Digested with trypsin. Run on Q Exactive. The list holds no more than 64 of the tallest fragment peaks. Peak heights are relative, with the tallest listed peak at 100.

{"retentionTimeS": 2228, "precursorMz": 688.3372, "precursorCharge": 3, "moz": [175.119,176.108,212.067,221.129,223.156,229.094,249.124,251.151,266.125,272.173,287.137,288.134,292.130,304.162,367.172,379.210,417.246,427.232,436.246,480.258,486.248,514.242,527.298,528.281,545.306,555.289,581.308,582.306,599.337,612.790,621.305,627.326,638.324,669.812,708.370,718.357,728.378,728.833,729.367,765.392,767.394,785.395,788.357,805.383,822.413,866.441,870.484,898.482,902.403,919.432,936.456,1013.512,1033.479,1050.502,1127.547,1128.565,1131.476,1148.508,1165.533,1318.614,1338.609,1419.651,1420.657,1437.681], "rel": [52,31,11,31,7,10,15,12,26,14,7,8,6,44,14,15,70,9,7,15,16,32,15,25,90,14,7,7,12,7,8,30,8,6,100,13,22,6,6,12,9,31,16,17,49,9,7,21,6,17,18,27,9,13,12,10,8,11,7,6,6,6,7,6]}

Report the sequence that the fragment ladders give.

Neutral mass 2061.990 Da (precursor m/z 688.3372, 3+).

From the C-terminus, the y series, with water plus one proton (19.018) as its origin:
y1 175.119: +156.101 = R
y2 304.162: +129.043 = E
y3 417.246: +113.084 = L/I
y4 545.306: +128.060 = Q
y5 708.370: +163.064 = Y
y6 822.413: +114.043 = N
y7 936.456: +114.043 = N
y8 1050.502: +114.046 = N
y9 1165.533: +115.031 = possibly D
End of the y ladder to MH+: 897.46 = a gap of unknown composition

b series, read from the N-terminus, starting from a proton (1.007):
b2 249.124: +248.117 = a mass that would fit F + T
b ion 514.242: +265.118 = a mass that would fit H + Q
b ion 627.326: +113.084 = L/I
b ion 728.378: +101.052 = T
b ion 785.395: +57.017 = G
b ion 898.482: +113.087 = L/I
b ion 1013.512: +115.030 = possibly D
b ion 1127.547: +114.035 = N

Result: {248.117}{265.118}LTGL{115.030}NNNYQLER, incomplete where a mass is shown. Any L could be I.

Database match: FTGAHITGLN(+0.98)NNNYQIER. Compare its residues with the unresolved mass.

248.117: FT, 248.116 by calculation
265.118: GAH, 265.117 by calculation
115.030: N(+0.98), 115.027 by calculation
The whole peptide comes to 2061.987 Da, against 2061.990 measured.

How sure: very strong, 99%
Fragment annotation: 175.119 y1, 304.162 y2, 417.246 y3, 545.306 y4, 708.370 y5, 822.413 y6, 936.456 y7, 1050.502 y8, 1165.533 y9, 249.124 b2, 514.242 b5, 627.326 b6, 728.378 b7, 785.395 b8, 898.482 b9, 1013.512 b10, 1127.547 b11, 621.305 b12^2, 287.137 y2-17, 527.298 y4-18, 528.281 y4-17, 805.383 y6-17, 919.432 y7-17, 1033.479 y8-17, 1148.508 y9-17, 1318.614 y11-17, 1419.651 y12-17, 288.134 b3-18, 612.790 b12-17^2, 1338.609 b13-17, 669.812 b13-17^2, 221.129 a2, 486.248 a5, 870.484 a9, 223.156 int(HI-28), 229.094 int(NN), 251.151 int(HI), 266.125 int(GAH), 292.130 int(YQ), 367.172 int(TGAH), 379.210 int(GAHI), 1420.657 y12-17 13C